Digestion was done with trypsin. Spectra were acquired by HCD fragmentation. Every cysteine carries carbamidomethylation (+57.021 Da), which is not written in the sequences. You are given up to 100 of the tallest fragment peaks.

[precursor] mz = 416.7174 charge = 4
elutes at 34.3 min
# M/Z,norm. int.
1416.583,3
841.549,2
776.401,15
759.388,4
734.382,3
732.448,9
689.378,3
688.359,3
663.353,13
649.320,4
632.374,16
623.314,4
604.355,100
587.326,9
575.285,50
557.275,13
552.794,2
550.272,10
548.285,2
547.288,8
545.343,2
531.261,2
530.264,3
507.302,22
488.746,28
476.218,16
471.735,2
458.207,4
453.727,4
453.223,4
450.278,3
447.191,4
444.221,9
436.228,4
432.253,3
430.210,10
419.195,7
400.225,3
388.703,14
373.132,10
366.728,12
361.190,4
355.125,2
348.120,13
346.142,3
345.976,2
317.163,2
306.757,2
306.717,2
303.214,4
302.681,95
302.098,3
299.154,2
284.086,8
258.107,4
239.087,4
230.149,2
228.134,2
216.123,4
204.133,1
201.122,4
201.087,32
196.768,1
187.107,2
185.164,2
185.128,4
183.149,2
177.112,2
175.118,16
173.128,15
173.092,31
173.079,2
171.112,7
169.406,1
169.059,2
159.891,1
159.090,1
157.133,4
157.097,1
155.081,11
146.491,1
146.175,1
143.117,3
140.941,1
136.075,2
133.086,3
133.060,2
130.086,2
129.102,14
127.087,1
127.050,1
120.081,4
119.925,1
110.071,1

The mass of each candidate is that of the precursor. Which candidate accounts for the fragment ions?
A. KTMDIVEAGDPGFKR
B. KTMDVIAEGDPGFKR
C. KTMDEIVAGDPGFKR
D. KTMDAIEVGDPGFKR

KTMDVIAEGDPGFKR, candidate B. b and y ions matched in the spectrum: 13 for A, 15 for B, 11 for C and 11 for D.

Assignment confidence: very strong, 99%
Ion assignments:
120.08  imm(F)
127.09  internal PG-CO
155.08  internal PG
157.13  internal IA-CO
173.09  internal AE-CO
175.12  y1
185.13  internal IA
201.09  internal AE
230.15  b2
258.11  internal AEG
284.09  internal EGD-H2O
302.10  internal EGD
302.68  y5(2+)
303.21  y2
346.14  internal MDV
348.12  internal TMD
361.19  b3
373.13  internal AEGD
388.70  y7(2+)
444.22  y8-H2O(2+)
447.19  internal TMDV
450.28  y3
453.22  y8(2+)
453.73  y8(2+) 13C
458.21  b4-H2O
476.22  b4
488.75  y9(2+)
507.30  y4
547.29  a5
557.28  b5-H2O
575.29  b5
587.33  y5-NH3
604.36  y5
688.36  b6
776.40  y7